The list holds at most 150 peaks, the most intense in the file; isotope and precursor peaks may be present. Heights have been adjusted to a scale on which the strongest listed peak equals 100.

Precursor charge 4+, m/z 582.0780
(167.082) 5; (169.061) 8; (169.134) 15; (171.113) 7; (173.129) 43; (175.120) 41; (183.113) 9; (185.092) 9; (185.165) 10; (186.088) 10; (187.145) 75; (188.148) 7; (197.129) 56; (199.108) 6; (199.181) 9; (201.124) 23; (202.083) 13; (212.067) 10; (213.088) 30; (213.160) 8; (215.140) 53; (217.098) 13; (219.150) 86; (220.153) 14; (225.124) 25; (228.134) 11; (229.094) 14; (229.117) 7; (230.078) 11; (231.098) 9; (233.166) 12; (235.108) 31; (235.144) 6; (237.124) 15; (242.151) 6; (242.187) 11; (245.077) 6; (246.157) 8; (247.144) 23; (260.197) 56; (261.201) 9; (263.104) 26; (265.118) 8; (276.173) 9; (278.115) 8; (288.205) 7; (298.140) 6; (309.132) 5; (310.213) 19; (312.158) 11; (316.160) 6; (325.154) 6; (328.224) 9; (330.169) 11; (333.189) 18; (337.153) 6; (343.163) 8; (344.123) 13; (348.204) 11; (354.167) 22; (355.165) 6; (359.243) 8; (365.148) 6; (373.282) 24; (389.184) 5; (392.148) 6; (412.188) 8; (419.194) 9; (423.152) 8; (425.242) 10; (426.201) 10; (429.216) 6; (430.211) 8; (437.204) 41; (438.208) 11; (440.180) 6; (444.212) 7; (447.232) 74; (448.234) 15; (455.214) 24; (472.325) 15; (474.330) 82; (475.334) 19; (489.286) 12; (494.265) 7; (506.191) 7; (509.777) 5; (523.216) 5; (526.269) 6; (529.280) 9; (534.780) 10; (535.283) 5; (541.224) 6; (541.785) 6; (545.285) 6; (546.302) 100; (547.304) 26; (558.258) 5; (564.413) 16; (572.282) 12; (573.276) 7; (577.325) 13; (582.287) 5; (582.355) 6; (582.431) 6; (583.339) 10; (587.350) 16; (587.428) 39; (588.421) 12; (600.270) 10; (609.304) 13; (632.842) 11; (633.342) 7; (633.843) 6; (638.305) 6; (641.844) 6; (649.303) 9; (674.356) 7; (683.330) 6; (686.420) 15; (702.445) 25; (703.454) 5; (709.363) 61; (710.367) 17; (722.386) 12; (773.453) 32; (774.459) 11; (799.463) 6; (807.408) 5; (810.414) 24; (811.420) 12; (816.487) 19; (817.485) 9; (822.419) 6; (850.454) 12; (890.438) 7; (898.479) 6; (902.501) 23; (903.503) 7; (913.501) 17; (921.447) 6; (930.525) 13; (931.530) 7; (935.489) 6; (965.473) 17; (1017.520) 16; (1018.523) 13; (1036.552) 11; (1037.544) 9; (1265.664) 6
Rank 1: VFKNSKYNSLTINNDITLLK, fairly high, 90%
Formula: C105H173N27O32
Theoretical neutral mass: 2324.2740 Da
From protein: Chymotrypsinogen A (P00766)
Residues: 88-107
Species: Bos taurus
Precursor neutral mass: 2324.283 Da
Order not fixed by the main ion series: V1-F2, K3-N4, S5-S9, L10-T11, D15-I16, L19-K20
Peaks accounted for: 187.145 -> y3++, 219.150 -> a2, 220.153 -> a2 isotope, 242.187 -> y2-H2O, 247.144 -> b2, 260.197 -> y2, 261.201 -> y2 isotope, 310.213 -> LTI-H2O internal, 312.158 -> DIT-H2O internal, 328.224 -> LTI internal, 330.169 -> DIT internal, 343.163 -> NDI internal, 344.123 -> NND internal, 365.148 -> YNS internal, 373.282 -> y3, 444.212 -> NDIT internal, 474.330 -> y4, 475.334 -> y4 isotope, 489.286 -> b4, 526.269 -> b9-NH3++, 534.780 -> b9++, 535.283 -> b9++ isotope, 632.842 -> b11-H2O++, 633.342 -> b11-H2O++ isotope, 633.843 -> b11-H2O++ 2nd isotope, 641.844 -> b11++, 702.445 -> y6, 703.454 -> y6 isotope, 799.463 -> y7-NH3, 816.487 -> y7, 817.485 -> y7 isotope, 850.454 -> b7-NH3, 913.501 -> y8-NH3, 930.525 -> y8, 931.530 -> y8 isotope, 1265.664 -> b11-NH3
Likely co-fragmented peptide: FDESVDLALR, charge 2, m/z 582.80; its peaks: 175.120 -> y1, 263.104 -> b2, 288.205 -> y2, 359.243 -> y3, 392.148 -> b3, 472.325 -> y4, 587.350 -> y5, 686.420 -> y6, 773.453 -> y7, 902.501 -> y8, 1017.520 -> y9

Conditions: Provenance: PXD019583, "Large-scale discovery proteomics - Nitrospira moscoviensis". Taxonomy: Nitrospira moscoviensis. Experimental condition: strain: M-1; genome: NZ_CP011801.1; material: cells; medium: NOB mineral salts medium with nitrite; setting: membrane bioreactor, steady state; extract: membrane protein fraction (DDM solubilised). The protease used was trypsin. The mass spectrometer used for acquisition was Q Exactive.